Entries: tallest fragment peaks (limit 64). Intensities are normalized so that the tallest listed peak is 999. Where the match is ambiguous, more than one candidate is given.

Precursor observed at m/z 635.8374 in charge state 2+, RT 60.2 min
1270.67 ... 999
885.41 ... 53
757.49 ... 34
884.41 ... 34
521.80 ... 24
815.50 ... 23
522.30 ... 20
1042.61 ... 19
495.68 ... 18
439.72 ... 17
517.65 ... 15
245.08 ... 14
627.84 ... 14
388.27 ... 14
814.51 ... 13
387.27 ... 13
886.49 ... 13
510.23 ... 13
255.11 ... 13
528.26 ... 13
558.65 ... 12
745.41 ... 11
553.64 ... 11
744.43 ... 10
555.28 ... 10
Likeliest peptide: (+42.01)-ADRAALEDLVR
Estimated confidence: 90%
Close rivals: nothing close
Mods: acetylation on the N-terminus | Molecular formula: C53H91N17O19 | Precursor error: -5.9 ppm | Source protein: Histidine--tRNA ligase, cytoplasmic (HARS1, Q2KI84)
Identified fragments:
y(3)	387.27
b(5)-NH3	510.23
y(9)²⁺	521.80
y(6)	744.43
b(8)	884.41
y(8)	886.49
y(9)	1042.61
precursor	1270.67

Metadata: The sample was sourced from Bos taurus. Digestion was done with trypsin. The measurements were made on timsTOF.